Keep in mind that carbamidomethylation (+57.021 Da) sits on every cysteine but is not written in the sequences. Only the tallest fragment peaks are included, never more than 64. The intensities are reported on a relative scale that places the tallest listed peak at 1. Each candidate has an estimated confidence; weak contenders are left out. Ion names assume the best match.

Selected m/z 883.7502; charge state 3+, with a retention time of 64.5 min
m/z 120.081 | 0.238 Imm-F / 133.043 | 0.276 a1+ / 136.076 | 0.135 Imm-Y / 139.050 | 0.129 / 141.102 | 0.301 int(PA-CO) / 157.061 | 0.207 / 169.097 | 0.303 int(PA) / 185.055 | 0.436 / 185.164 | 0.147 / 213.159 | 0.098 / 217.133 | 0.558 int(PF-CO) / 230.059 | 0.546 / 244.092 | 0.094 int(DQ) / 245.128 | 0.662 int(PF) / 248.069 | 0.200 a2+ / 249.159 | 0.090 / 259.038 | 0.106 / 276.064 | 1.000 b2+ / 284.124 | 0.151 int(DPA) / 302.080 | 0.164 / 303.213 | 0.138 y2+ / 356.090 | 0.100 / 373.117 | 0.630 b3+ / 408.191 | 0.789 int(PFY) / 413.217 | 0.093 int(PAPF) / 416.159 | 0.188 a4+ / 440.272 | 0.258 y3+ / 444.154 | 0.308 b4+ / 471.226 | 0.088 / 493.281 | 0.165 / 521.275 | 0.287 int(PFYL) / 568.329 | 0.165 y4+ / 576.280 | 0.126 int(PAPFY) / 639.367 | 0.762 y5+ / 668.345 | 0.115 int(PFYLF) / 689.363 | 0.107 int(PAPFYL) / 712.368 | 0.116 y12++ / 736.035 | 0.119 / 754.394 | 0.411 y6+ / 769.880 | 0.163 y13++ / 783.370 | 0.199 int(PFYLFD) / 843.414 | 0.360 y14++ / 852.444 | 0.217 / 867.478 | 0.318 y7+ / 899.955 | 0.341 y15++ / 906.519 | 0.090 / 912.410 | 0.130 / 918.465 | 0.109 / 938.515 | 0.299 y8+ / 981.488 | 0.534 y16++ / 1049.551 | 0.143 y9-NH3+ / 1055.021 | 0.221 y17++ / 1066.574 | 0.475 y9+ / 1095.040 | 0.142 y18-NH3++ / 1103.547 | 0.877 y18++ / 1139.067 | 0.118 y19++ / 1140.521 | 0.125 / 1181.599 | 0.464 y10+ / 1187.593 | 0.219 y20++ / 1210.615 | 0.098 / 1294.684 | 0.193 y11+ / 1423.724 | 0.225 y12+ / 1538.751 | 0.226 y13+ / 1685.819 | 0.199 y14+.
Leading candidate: CDPAPFYLFDEIDQALDAQHRK (0.99)
Theoretical neutral mass: 2648.2329 Da | Mass error: -1.6 ppm | From protein: Structural maintenance of chromosomes protein 3 (SMC3, Q9UQE7) | Precursor neutral mass: 2648.229 Da | Order not shown by the fragments: C1-D2, R21-K22

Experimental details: Organism of origin: Homo sapiens. Recorded for this sample: strain: HEK293; material: cells; extract: total proteome; method: SILAC labelling; fraction: 02. Proteins were subjected to digestion with trypsin. Acquired with HCD fragmentation.